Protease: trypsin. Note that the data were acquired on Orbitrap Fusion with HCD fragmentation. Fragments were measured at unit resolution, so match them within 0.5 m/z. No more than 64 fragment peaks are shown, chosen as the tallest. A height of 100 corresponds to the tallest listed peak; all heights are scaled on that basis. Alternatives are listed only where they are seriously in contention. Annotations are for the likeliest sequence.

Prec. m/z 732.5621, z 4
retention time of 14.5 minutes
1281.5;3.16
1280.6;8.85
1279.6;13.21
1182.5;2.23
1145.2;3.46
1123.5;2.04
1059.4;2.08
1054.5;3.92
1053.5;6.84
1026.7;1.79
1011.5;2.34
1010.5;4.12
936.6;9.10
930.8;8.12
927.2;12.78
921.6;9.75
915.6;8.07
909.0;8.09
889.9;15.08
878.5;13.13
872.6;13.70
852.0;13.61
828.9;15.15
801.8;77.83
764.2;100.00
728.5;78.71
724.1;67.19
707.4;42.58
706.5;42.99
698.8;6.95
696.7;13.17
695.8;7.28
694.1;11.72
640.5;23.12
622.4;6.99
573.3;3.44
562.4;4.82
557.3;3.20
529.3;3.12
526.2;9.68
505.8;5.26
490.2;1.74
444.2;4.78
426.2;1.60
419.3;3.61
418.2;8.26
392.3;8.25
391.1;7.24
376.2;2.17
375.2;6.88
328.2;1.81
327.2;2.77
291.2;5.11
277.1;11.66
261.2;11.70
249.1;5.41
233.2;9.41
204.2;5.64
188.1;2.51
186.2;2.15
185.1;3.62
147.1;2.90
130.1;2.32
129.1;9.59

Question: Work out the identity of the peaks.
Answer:
147.1,y(1)
204.2,y(2)
291.2,y(3)
392.3,y(4)
622.4,y(6)
1053.5,y(10)
1182.5,y(11)
1279.6,y(12)
640.5,y(12)++
1059.4,y(19)++
706.5,y(19)+++
764.2,y(21)+++
801.8,y(22)+++
852.0,y(23)+++
889.9,y(24)+++
261.2,b(2)
375.2,b(3)
526.2,b(4)
696.7,b(12)++
909.0,b(24)+++
129.1,y(1)-H2O
233.2,a(2)
728.5,precursor-H2O++++
376.2,b(3) isotope
1280.6,y(12) isotope

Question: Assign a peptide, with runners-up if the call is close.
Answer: MENC[+47.9847]LGDSRHEAEKPETSENTETSGK
Assignment confidence: 0.85
Alternatives: anything else 0.15